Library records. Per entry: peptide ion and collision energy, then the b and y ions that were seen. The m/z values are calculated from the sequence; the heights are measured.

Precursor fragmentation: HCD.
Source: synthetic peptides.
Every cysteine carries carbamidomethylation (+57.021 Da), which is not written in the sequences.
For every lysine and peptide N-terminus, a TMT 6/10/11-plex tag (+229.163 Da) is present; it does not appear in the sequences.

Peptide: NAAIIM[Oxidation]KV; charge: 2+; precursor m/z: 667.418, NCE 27
344.213  0.65 b1
415.250  0.64 b2
475.344  0.34 y2
486.287  0.68 b3
599.371  0.96 b4
608.878  1.00 b7++
712.456  0.53 b5
735.464  0.62 y4
848.548  0.30 y5
859.491  0.11 b6
919.585  0.36 y6
990.622  0.19 y7

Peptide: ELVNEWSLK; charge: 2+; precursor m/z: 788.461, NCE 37
359.213  1.00 b1
376.276  0.64 y1
472.297  0.84 b2
489.360  0.29 y2
571.365  0.50 b3
576.392  0.48 y3
685.408  0.33 b4
762.471  0.37 y4
814.451  0.53 b5
891.514  0.14 y5
1000.530  0.17 b6
1005.557  0.29 y6
1087.562  0.18 b7
1104.625  0.15 y7
1200.646  0.05 b8
1217.709  0.13 y8

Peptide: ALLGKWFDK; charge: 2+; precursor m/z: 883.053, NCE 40
301.207  0.61 b1
376.276  1.00 y1
414.291  0.60 b2
471.331  0.04 b5++
491.303  0.16 y2
527.375  0.31 b3
564.371  0.03 b6++
584.397  0.13 b4
619.869  0.08 y6++
637.905  0.04 b7++
638.371  0.18 y3
676.411  0.07 y7++
695.418  0.16 b8++
732.953  0.06 y8++
824.450  0.27 y4
941.655  0.30 b5
1127.734  0.12 b6
1181.708  0.05 y5
1238.730  0.23 y6
1274.802  0.07 b7
1351.814  0.11 y7
1389.829  0.28 b8
1464.898  0.07 y8

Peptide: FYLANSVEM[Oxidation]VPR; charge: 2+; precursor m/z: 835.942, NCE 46
175.119  0.35 y1
272.172  0.60 y2
371.240  0.17 y3
377.239  1.00 b1
417.213  0.02 y7++
540.302  0.82 b2
653.386  0.54 b3
724.423  0.45 b4
838.466  0.27 b5
925.498  0.23 b6
1024.567  0.05 b7
1153.609  0.05 b8

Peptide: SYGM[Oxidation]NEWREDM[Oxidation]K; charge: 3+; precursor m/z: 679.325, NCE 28
317.202  0.09 b1
376.276  0.11 y1
462.245  0.04 y5++
480.266  0.03 b2
537.287  0.03 b3
555.284  1.00 y6++
635.298  0.08 b8++
638.338  0.09 y3
676.827  0.07 y8++
684.322  0.08 b4
699.819  0.04 b9++
757.333  0.54 b10++
767.381  0.07 y4
778.855  0.03 y10++
798.365  0.04 b5
860.387  0.04 y11++
927.408  0.23 b6

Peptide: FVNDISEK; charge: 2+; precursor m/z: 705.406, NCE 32
376.276  0.61 y1
377.239  1.00 b1
476.307  0.52 b2
505.318  0.26 y2
590.350  0.29 b3
592.350  0.87 y3
818.461  0.50 b5
820.461  0.42 y5
905.493  0.31 b6
934.504  0.84 y6
1033.573  0.95 y7